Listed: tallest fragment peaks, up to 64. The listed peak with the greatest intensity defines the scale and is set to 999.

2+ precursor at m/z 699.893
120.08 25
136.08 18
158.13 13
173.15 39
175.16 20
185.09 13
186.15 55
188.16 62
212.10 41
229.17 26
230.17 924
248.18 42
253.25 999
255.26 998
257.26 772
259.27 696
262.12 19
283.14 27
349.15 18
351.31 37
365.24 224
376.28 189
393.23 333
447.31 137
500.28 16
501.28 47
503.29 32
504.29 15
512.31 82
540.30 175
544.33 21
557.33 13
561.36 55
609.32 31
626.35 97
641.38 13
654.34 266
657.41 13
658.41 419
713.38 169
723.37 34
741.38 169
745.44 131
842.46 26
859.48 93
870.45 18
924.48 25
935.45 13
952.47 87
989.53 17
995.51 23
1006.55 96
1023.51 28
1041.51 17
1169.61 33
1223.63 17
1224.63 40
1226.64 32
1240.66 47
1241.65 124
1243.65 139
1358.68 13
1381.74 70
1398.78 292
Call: [TMT6plex]-YFNSPNAK[TMT6plex] (0.99)
Intensity explained: 48% | Bond coverage: 7 of 7 | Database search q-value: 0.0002
Annotated peaks:
* 120.08 = imm. F
* 136.08 = imm. Y
* 230.17 = tag ion
* 283.14 = int(PNA)
* 349.15 = int(FNS)
* 365.24 = a1
* 376.28 = y1
* 393.23 = b1
* 447.31 = y2
* 512.31 = a2
* 540.30 = b2
* 544.33 = y3-17
* 561.36 = y3
* 626.35 = a3
* 641.38 = y4-17
* 654.34 = b3
* 658.41 = y4
* 713.38 = a4
* 723.37 = b4-18
* 741.38 = b4
* 745.44 = y5
* 842.46 = y6-17
* 859.48 = y6
* 924.48 = a6
* 935.45 = b6-17
* 952.47 = b6
* 989.53 = y7-17
* 995.51 = a7
* 1006.55 = y7
* 1023.51 = b7
* 1398.78 = prec

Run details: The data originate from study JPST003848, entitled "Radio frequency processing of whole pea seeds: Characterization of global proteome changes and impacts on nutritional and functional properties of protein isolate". The sample comes from Lathyrus oleraceus subsp. oleraceus. Yellow pea seeds were treated with radio frequency processing and the protein isolate was analysed by TMT-labelled global proteomics. Runs are fractions of two TMT plexes; the mixed conditions are labelled within each run. Recorded for this sample: material: seed protein isolate. Digested with trypsin. The peptides were measured on Q Exactive.